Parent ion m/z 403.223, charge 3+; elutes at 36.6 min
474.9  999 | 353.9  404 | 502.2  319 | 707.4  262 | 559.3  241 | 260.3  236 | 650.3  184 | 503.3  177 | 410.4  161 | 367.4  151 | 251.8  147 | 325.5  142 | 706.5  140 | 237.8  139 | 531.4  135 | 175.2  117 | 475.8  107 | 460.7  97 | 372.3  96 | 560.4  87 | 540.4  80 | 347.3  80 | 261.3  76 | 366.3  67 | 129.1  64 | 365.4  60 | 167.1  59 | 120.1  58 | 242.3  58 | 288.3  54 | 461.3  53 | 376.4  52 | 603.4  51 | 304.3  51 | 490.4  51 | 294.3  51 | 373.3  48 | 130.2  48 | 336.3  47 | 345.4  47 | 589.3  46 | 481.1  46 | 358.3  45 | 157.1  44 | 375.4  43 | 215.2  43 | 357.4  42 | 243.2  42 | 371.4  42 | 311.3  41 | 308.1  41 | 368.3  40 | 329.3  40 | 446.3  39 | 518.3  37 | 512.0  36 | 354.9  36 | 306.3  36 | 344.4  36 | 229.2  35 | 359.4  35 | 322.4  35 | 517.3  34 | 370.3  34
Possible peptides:
1. [Carbamidomethyl]-HVAHFGLELK - 55%
2. H[Carbamidomethyl]VAHFGLELK - 15%
3. something unlisted - 30%
These differ only in where the modification sits.
Observed mass: 1206.647 Da
Ions assigned for the first candidate:
  260.3 y2
  559.3 y5
  294.3 b2
  325.5 b5++
  410.4 b7++
  474.9 b8++
  531.4 b9++
  372.3 y3-NH3
  167.1 a1
  251.8 b4++ or y4++
  353.9 y6++ or b6++
  502.2 y4 or b4
  706.5 y6 or b6
  120.1 imm(F)
  560.4 y5 iso1

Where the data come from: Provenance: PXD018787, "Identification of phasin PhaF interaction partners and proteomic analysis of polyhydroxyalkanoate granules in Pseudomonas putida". The biological source of the sample is Pseudomonas putida KT2440. The study identifies proteins interacting with the PHA granule phasin PhaF in Pseudomonas putida KT2440 by His6-PhaF pull-down compared with no-bait controls on Ni-Sepharose. Separately, the PHA granule-associated proteome was determined using granules isolated by glycerol or sucrose gradient methods from cells grown under nitrogen-limited, PHA-accumulating conditions. The digest was prepared with trypsin. The measurements used LTQ Orbitrap Velos as the mass spectrometer and CID for fragmentation. Fragment masses are of low resolution, good to about 0.5 m/z.